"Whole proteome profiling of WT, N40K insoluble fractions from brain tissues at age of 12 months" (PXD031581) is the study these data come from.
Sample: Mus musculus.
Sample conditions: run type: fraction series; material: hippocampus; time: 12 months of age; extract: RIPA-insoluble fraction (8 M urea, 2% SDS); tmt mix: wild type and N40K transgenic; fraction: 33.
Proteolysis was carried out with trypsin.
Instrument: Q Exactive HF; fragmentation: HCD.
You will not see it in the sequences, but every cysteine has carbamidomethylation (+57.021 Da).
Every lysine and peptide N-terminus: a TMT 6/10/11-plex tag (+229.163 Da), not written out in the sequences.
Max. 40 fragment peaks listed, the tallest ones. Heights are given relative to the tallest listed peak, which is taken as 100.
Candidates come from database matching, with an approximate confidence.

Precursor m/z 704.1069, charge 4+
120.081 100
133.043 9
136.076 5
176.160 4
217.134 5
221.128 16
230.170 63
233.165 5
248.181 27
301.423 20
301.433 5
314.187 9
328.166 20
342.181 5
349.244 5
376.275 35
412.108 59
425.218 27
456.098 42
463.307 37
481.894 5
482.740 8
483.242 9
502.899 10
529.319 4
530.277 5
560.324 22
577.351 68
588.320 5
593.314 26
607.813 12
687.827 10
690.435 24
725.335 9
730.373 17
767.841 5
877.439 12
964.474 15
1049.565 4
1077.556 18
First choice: FSEHFSIHCCPPFTFLNSK
Conf.: 99%
Other candidates: n/a
PTMs: only the fixed ones
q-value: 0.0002
From protein: Myelin-associated oligodendrocyte basic protein (Mobp, Q9D2P8)
Protein positions: 18-36
Taxon: Mus musculus
Residues the ladder does not order: F1-E3, P11-F15
Assignments:
mz,ion
120.08,imm F
133.04,imm C(cam)
230.17,tag ion
342.18,int. PPF
349.24,a1
376.28,y1
463.31,y2
482.74,b6^2
483.24,b6^2 isotope
530.28,b7-H2O^2
560.32,y3-NH3
577.35,y3
593.31,b3
607.81,b8^2
687.83,b9^2
690.44,y4
730.37,b4
767.84,b10^2
877.44,b5
964.47,b6
1049.57,a7
1077.56,b7